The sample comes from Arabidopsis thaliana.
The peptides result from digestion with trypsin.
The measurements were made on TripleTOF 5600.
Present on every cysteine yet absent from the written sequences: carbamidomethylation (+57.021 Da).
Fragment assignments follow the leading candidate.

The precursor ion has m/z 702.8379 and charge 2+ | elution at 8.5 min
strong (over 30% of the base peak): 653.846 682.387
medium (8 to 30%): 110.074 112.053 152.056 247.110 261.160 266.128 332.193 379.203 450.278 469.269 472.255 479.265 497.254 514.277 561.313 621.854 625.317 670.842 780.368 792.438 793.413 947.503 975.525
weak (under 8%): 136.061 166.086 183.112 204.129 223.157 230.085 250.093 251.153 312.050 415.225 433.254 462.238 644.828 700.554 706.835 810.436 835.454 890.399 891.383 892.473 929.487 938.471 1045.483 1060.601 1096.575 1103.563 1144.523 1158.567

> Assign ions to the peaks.
261.160 (y(3) +GGK), 332.193 (y(4) +A), 780.368 (y(8)), 1045.483 (y(10) +HQ), 1158.567 (y(11) +I), 247.110 (b(2) +VM[Oxidation]), 497.254 (b(4) +IH), 625.317 (b(5) +Q), 835.454 (b(7) +PL), 892.473 (b(8) +G), 1144.523 (b(10) +T[Phospho]A), 415.225 (y(5)-H3PO4), 472.255 (y(6)-H3PO4), 682.387 (y(8)-H3PO4), 947.503 (y(10)-H3PO4), 1060.601 (y(11)-H3PO4), 183.112 (b(2)-CH4SO), 433.254 (b(4)-CH4SO), 561.313 (b(5)-CH4SO), 1103.563 (b(11)-H3PO4), 653.846 (precursor-H3PO4²⁺), 670.842 (precursor-CH4SO²⁺), 223.157 (int IH-CO), 251.153 (int IH), 266.128 (int HQ), 110.074 (Imm-H)

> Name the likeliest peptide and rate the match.
* VM[Oxidation]IHQPLGT[Phospho]AGGK (99%)

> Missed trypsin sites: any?
No, none.

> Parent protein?
ATP-dependent Clp protease proteolytic subunit 3, chloroplastic (CLPP3, Q9SXJ6), residues 186 to 198; number of other genes with the same peptide: 1.

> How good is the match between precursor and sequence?
The m/z calculates to 702.8389, so the error is -1.4 ppm.

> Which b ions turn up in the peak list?
b2, b4, b5, b7, b8 and b10.